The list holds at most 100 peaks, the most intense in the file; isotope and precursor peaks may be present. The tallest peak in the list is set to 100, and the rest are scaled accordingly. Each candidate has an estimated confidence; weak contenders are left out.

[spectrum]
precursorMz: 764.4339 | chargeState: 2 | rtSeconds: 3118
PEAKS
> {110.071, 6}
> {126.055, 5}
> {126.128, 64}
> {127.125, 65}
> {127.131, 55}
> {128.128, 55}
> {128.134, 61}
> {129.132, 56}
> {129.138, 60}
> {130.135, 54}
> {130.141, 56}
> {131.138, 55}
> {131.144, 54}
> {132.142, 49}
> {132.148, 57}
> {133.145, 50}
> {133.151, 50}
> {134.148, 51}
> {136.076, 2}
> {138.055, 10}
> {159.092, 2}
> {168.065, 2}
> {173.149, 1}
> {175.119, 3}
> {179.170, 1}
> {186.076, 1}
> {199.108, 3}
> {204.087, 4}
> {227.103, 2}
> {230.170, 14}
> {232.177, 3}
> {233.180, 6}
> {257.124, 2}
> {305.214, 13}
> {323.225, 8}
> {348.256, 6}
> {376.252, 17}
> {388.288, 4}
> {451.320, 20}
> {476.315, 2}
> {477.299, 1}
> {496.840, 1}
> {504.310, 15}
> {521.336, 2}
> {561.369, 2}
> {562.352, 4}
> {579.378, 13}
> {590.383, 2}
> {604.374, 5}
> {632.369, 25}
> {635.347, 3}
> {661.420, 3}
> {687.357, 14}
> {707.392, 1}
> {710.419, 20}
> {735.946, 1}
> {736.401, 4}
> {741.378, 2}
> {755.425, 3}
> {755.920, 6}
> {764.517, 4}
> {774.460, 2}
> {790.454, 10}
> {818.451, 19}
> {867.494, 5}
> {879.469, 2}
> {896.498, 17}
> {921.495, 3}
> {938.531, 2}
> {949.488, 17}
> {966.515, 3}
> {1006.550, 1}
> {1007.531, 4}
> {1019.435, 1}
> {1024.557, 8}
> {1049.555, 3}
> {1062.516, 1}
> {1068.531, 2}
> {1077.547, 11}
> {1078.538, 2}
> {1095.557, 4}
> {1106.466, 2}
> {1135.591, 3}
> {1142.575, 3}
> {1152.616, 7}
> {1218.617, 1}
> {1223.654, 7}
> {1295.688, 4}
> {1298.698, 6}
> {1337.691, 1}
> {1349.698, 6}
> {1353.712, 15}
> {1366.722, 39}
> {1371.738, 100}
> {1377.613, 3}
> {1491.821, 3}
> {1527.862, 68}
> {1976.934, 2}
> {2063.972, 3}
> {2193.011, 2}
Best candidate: (+304.21)-AQQWMQK(+304.21) - high
Modifications: a TMTpro tag on the N-terminus and a TMTpro tag on K7
Explained intensity: 78%
Bonds covered: 6 of 6
Measured neutral mass: 1526.853 Da
Order not shown by the fragments: none
Annotation:
126.13,reporter
127.13,reporter
127.13,reporter
128.13,reporter
128.13,reporter
129.13,reporter
129.14,reporter
130.14,reporter
130.14,reporter
131.14,reporter
131.14,reporter
132.14,reporter
132.15,reporter
133.15,reporter
133.15,reporter
134.15,reporter
159.09,immonium W
305.21,tag ion
348.26,a1+
376.25,b1+
451.32,y1+
476.32,a2+
504.31,b2+
561.37,y2-H2O+
562.35,y2-NH3+
579.38,y2+
604.37,a3+
632.37,b3+
710.42,y3+
755.43,precursor-H2O++
755.92,precursor-NH3++
790.45,a4+
818.45,b4+
879.47,y4-NH3+
896.50,y4+
921.50,a5+
949.49,b5+
1007.53,y5-NH3+
1024.56,y5+
1049.56,a6+
1077.55,b6+
1135.59,y6-NH3+
1152.62,y6+
1527.86,precursor+

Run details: Derived from Rattus norvegicus. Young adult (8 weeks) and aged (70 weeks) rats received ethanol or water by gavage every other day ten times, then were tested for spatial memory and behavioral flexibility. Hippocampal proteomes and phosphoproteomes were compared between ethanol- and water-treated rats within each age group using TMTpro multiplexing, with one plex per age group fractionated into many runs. Conditions of this sample: material: hippocampus; time: young adult (8 weeks old at start); tmt mix: ethanol gavage and water gavage rats; fraction: 13. Digestion: trypsin. The spectra were recorded on Q Exactive HF.